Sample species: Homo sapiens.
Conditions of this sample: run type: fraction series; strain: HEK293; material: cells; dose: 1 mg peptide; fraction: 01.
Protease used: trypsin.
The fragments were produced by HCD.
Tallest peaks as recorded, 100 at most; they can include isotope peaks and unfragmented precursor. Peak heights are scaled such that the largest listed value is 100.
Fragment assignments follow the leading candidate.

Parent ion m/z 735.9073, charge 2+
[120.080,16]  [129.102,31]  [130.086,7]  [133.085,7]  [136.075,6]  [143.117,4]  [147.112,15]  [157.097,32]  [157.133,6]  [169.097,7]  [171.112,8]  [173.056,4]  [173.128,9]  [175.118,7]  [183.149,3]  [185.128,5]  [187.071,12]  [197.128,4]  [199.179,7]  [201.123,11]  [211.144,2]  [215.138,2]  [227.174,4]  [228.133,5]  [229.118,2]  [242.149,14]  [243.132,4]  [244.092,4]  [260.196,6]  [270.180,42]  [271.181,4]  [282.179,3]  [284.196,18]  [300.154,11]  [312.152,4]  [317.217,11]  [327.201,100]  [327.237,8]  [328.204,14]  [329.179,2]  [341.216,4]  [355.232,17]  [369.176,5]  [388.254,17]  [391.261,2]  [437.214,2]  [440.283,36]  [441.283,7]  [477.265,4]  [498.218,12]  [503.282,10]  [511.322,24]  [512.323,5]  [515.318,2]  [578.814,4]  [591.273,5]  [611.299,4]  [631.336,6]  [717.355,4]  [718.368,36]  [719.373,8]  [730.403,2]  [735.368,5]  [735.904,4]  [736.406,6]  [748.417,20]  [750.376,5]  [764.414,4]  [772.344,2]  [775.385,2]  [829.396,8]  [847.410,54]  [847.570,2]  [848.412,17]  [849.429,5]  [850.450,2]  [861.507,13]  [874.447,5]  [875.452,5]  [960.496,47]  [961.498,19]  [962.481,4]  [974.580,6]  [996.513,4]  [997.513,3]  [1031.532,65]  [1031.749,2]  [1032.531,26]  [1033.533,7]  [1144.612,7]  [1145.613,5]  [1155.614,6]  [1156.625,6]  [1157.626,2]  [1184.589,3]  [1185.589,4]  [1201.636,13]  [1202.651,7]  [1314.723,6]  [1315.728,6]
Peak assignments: 129.102 = a1 | 130.086 = y1-NH3 | 143.117 = int(LG-CO) | 147.112 = y1 | 157.097 = b1 | 157.133 = int(LA-CO) | 171.112 = int(LG) | 185.128 = int(LA) | 187.071 = int(DA) | 215.138 = int(IE-CO) | 242.149 = int(GLA) | 243.132 = int(IE) | 244.092 = int(QD) | 260.196 = y2 | 270.180 = b2 | 271.181 = b2 13C | 284.196 = int(LGL) | 317.217 = y3 | 327.201 = b3 | 328.204 = b3 13C | 355.232 = int(LGLA) | 388.254 = y4 | 440.283 = b4 | 441.283 = b4 13C | 503.282 = y5 | 511.322 = b5 | 512.323 = b5 13C | 631.336 = y6 | 718.368 = y7 | 719.373 = y7 13C | 735.904 = parent 2+ | 736.406 = parent 2+ 13C | 829.396 = y8-H2O | 847.410 = y8 | 848.412 = y8 13C | 960.496 = y9 | 961.498 = y9 13C | 1031.532 = y10 | 1032.531 = y10 13C | 1033.533 = y10 13C2 | 1144.612 = y11 | 1145.613 = y11 13C | 1201.636 = y12 | 1314.723 = y13 | 1315.728 = y13 13C
Assignment: (carb)-ILGLAIESQDAGIK 99%
Mods: carbamylation on the N-terminus; Molecular formula: C64H111N17O22; Share of listed intensity explained: 73%; Bond coverage: 13 of 13; Organism: Homo sapiens; Precursor neutral mass: 1469.800 Da